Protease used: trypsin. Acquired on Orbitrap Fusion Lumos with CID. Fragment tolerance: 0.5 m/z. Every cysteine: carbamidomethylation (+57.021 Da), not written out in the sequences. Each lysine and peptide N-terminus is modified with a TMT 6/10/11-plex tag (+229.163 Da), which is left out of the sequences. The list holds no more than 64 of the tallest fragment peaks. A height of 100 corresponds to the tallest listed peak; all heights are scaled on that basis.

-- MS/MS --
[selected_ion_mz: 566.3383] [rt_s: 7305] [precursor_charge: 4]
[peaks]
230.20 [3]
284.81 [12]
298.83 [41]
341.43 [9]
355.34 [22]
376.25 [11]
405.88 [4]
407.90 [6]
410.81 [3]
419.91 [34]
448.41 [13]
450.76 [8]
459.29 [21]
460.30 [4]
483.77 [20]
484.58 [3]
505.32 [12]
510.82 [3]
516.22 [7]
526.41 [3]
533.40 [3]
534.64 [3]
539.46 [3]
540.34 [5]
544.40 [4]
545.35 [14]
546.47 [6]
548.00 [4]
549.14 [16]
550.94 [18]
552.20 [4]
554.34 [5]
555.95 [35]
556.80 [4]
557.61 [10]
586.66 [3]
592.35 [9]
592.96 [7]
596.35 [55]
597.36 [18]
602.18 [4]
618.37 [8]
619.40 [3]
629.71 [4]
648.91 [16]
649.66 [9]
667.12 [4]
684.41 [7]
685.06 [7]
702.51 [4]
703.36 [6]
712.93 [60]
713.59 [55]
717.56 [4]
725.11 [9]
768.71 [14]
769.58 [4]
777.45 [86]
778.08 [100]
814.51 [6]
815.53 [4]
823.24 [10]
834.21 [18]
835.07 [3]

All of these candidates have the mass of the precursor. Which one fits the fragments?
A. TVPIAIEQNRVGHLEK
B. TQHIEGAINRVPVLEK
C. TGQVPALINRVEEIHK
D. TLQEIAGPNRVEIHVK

Best fit: B

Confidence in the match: confident
Explained peaks: b3^2 at 298.83, b4^2 at 355.34, y1 at 376.25, b5^2 at 419.91, b6^2 at 448.41, b2 at 459.29, b2+i at 460.30, b7^2 or b11^3 at 483.77, y2 at 505.32, b8^2 at 540.34, b13^3 at 549.14, y8^2 at 592.35, b3 at 596.35, y3 at 618.37, y3+i at 619.40, y9^2 at 648.91, y10^2 at 684.41, y11^2 at 712.93, y4 at 717.56, b11^2 at 725.11, y12-H2O^2 at 768.71, y12^2 at 777.45, y5 at 814.51, y5+i at 815.53, b13^2 at 823.24, y13^2 at 834.21